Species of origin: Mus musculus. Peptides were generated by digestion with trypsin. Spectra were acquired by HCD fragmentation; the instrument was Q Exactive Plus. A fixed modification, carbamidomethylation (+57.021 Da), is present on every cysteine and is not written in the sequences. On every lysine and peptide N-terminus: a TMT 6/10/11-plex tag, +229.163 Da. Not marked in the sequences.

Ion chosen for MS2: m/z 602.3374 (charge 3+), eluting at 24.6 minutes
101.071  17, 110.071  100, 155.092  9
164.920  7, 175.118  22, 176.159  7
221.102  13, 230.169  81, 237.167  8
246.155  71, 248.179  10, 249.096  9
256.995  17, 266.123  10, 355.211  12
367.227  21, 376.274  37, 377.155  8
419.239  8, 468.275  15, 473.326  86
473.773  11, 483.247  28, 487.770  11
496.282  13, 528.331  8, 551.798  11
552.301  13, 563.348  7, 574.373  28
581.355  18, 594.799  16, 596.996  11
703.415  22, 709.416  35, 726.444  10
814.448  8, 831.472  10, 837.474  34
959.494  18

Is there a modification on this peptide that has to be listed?
No modification to report.

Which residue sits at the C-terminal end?
Lysine (K)

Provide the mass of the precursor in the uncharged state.
Take the m/z, subtract 1.00728, multiply what remains by 3, and you get 1803.990 Da.

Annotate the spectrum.
* 376.274 = y1
* 473.326 = y2
* 237.167 = y2(2+)
* 574.373 = y3
* 703.415 = y4
* 831.472 = y5
* 367.227 = b1
* 468.275 = b2
* 581.355 = b3
* 709.416 = b4
* 355.211 = b4(2+)
* 837.474 = b5
* 419.239 = b5(2+)
* 487.770 = b6(2+)
* 551.798 = b7(2+)
* 814.448 = y5-NH3
* 563.348 = b3-H2O
* 266.123 = int QH
* 101.071 = imm(Q)
* 110.071 = imm(H)
* 230.169 = whole tag
* 552.301 = b7(2+) isotope

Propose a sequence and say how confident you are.
1. HTLQQHQETPK: very high, 99%